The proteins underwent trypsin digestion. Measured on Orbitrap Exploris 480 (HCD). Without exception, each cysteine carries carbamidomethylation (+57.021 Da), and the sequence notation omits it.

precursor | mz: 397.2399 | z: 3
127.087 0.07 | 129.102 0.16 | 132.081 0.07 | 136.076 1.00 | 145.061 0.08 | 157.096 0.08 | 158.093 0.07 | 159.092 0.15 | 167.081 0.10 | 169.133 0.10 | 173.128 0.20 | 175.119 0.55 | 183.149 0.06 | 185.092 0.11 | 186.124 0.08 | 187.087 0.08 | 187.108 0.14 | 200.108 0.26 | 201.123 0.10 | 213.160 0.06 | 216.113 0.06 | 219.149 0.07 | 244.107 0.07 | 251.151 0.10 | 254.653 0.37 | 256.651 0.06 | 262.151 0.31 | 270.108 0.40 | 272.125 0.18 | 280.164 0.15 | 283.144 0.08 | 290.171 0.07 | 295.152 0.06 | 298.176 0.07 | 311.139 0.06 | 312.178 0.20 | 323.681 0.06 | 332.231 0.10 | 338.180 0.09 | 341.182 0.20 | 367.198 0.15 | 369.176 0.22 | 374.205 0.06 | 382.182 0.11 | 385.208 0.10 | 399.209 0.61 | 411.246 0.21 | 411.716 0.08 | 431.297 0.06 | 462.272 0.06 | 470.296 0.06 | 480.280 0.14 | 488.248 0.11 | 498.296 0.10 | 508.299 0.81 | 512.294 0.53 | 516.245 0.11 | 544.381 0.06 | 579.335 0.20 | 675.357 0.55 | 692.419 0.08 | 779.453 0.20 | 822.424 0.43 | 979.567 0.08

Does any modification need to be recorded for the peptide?
No, nothing to report.

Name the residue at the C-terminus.
Arginine (R)

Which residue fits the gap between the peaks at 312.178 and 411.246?
Between the peaks lies a gap of 99.068, matching valine (V), for which the residue mass is 99.068.

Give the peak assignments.
| m/z | ion |
|---|---|
| 175.119 | y1 +R |
| 312.178 | y2 +H |
| 411.246 | y3 +V |
| 508.299 | y4 +P |
| 254.653 | y4^2 |
| 579.335 | y5 +A |
| 290.171 | y5^2 |
| 692.419 | y6 +L |
| 979.567 | y9 +SLS |
| 298.176 | b3 +LPS |
| 498.296 | b5 +LS |
| 158.093 | y1-NH3 |
| 295.152 | y2-NH3 |
| 280.164 | b3-H2O |
| 480.280 | b5-H2O |
| 183.149 | a2 |
| 470.296 | a5 |
| 385.208 | int PSLS |

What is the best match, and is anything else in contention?
LPSLSLAPVHR
ID confidence: 99%

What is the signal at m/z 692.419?
m/z 692.419 is due to y6, that is, the last 6 residues (LAPVHR), charge 1+.